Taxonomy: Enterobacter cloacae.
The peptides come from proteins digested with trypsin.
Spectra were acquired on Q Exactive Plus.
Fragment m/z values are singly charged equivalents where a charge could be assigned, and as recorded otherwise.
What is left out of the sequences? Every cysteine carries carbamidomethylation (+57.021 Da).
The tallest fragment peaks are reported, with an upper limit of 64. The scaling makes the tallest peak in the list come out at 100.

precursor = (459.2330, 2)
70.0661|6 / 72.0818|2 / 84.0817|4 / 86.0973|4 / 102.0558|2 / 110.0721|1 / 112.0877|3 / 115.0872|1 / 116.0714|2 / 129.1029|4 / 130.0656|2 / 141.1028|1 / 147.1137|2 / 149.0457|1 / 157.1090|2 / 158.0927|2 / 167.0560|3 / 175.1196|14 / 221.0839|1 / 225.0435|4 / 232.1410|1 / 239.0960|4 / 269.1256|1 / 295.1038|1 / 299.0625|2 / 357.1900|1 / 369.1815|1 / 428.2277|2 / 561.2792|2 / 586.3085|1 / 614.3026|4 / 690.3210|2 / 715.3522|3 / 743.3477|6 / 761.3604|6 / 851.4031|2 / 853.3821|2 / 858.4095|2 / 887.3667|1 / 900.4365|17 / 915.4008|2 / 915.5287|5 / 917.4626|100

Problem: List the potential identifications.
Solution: RAEAWER (confidence 0.99)

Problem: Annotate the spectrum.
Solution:
  175.1196 y1+
  561.2792 y4+
  690.3210 y5+
  761.3604 y6+
  357.1900 b3+
  428.2277 b4+
  614.3026 b5+
  743.3477 b6+
  157.1090 y1-H2O+
  158.0927 y1-NH3+
  586.3085 a5+
  715.3522 a6+
  917.4626 p+
  102.0558 Imm-E
  112.0877 Imm-R-NH3

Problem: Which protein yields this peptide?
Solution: Oxidoreductase (HWQ14_07395, A0A7H8UCG1), residues 275 to 281 (other genes whose proteins hold it: 4).

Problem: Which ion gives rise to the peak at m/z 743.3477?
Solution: You are looking at b6+ at m/z 743.3477, which corresponds to the first 6 residues (RAEAWE), charge 1+.

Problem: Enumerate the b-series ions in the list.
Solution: b3, b4, b5 and b6.